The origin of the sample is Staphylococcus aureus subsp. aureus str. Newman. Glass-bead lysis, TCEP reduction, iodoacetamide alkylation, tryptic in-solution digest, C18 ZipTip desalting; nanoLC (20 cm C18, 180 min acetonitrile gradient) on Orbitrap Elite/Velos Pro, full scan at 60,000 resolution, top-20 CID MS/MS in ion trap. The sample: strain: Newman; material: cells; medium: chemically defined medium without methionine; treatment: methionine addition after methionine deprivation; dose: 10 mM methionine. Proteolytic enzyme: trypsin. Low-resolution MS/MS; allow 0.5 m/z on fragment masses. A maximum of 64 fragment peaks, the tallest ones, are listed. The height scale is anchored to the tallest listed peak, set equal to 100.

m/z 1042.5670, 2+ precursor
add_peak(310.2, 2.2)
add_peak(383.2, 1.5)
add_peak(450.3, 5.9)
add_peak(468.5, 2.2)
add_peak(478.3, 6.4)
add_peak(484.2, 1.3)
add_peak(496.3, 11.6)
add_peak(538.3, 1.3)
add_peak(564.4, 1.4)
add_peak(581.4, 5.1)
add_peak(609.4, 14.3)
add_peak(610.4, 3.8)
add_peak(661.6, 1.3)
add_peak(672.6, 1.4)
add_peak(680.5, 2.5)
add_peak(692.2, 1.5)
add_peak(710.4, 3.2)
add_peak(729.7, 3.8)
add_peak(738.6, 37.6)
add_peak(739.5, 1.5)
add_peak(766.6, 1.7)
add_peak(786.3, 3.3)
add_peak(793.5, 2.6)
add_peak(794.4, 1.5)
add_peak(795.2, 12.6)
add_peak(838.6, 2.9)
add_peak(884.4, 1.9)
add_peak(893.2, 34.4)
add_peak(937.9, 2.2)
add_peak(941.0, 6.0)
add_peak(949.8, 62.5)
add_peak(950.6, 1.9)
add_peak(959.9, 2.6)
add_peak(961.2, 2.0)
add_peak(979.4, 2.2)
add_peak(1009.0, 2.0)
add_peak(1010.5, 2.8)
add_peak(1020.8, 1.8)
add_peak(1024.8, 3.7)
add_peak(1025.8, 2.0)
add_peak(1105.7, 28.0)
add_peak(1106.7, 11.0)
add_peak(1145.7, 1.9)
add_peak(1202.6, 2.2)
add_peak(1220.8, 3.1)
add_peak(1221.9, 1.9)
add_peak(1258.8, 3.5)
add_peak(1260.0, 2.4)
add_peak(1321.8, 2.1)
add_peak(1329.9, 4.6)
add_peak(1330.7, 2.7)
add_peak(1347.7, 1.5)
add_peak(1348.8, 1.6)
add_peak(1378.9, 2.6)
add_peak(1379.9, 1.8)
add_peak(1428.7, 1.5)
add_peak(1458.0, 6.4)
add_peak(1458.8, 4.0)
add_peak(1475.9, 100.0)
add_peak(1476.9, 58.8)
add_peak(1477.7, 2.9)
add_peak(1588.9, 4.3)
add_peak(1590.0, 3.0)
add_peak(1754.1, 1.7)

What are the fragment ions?
710.4 [y6] | 838.6 [y7] | 1105.7 [y10] | 1220.8 [y11] | 1321.8 [y12] | 1378.9 [y13] | 1475.9 [y14] | 738.6 [y14++] | 1588.9 [y15] | 795.2 [y15++] | 893.2 [y17++] | 949.8 [y18++] | 496.3 [b5] | 609.4 [b6] | 979.4 [b10] | 1202.6 [y11-H2O] | 1458.0 [y14-H2O] | 478.3 [b5-H2O] | 581.4 [a6] | 610.4 [b6 isotope] | 1106.7 [y10 isotope] | 1221.9 [y11 isotope] | 1379.9 [y13 isotope] | 1476.9 [y14 isotope] | 1590.0 [y15 isotope]

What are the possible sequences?
1. ADLPVIPGTDGPIKSYELAK: 99%

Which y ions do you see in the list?
y6, y7, y10, y11, y12, y13, y14, y15, y17 and y18.

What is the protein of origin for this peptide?
Pyruvate carboxylase (pycA, A0A0H3JRU9), residues 129 to 148.